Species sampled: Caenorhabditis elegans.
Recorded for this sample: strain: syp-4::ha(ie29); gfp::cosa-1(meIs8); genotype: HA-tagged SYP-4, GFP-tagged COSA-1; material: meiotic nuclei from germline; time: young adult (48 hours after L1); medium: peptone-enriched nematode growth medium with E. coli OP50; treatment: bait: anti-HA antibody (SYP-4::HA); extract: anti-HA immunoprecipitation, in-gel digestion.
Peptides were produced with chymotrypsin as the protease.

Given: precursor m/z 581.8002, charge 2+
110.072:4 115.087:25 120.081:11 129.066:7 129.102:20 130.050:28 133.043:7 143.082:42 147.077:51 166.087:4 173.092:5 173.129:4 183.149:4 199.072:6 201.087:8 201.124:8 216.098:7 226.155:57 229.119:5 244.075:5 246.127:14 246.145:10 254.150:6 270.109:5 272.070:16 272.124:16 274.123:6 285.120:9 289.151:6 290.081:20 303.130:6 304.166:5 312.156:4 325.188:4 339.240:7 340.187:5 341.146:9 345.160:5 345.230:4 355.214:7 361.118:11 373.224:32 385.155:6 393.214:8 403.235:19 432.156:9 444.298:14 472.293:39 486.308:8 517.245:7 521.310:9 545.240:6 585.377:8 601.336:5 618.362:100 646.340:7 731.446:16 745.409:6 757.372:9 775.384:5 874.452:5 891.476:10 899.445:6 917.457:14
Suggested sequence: AAEC(+57.02)LPKFVQ [99%]
PTMs: carbamidomethylation on C4; Elemental formula: C52H83N13O15S; Share of listed intensity explained: 75%; Bonds covered: 8 of 9; From protein: NADH dehydrogenase [ubiquinone] iron-sulfur protein 3, mitochondrial (nuo-2, Q86NC2); Organism: Caenorhabditis elegans; Specificity: one end was not made by the enzyme; Residues whose order the peaks leave open: none
Ions assigned: 147.08 = y1, 246.15 = y2, 393.21 = y3, 521.31 = y4, 618.36 = y5, 731.45 = y6, 891.48 = y7, 143.08 = b2, 272.12 = b3, 432.16 = b4, 545.24 = b5, 917.46 = b8, 129.07 = y1-H2O, 130.05 = y1-NH3, 229.12 = y2-NH3, 601.34 = y5-NH3, 874.45 = y7-NH3, 899.45 = b8-H2O, 115.09 = a2, 517.25 = a5, 173.09 = int AE-CO, 201.09 = int AE, 226.16 = int PK, 246.13 = int C(+57.02)L-CO, 272.07 = int EC(+57.02)-H2O, 274.12 = int C(+57.02)L, 290.08 = int EC(+57.02), 339.24 = int LPK, 361.12 = int AEC(+57.02), 373.22 = int PKF, 472.29 = int PKFV, 486.31 = int LPKF, 120.08 = imm(F), 133.04 = imm(C(cam))